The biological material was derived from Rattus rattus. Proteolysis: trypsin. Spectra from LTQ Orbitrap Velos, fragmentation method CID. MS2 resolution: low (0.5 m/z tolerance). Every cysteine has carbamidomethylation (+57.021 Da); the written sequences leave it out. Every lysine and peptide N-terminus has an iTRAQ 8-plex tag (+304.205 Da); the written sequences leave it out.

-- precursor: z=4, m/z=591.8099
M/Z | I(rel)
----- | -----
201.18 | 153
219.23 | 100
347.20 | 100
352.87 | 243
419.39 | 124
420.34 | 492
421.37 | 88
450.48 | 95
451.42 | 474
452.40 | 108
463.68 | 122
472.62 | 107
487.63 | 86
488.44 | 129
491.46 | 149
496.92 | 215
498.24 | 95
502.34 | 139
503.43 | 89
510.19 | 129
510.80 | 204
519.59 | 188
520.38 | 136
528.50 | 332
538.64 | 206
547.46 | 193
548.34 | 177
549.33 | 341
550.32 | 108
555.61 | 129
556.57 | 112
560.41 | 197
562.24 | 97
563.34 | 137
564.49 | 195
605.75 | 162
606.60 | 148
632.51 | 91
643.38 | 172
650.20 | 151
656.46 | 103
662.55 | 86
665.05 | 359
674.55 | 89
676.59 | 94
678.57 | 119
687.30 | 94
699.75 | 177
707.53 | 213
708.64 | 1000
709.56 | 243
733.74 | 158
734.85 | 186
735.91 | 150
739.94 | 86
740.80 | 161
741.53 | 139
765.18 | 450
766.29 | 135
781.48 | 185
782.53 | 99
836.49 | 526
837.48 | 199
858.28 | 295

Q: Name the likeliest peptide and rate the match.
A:
1. DETGELSSADEKRYR (99%)

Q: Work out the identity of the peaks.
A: b1 420.34 | b1 M+1 421.37 | y5^2+ 528.50 | b2 549.33 | b2 M+1 550.32 | y8^2+ 665.05 | b4 707.53 | y9^2+ 708.64 | y10^2+ 765.18 | b5 836.49 | b5 M+1 837.48 | y12^2+ 858.28

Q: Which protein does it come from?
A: Regulator of nonsense transcripts 1 (Upf1, A0A0U1RS25, Rattus norvegicus), residues 588 to 602.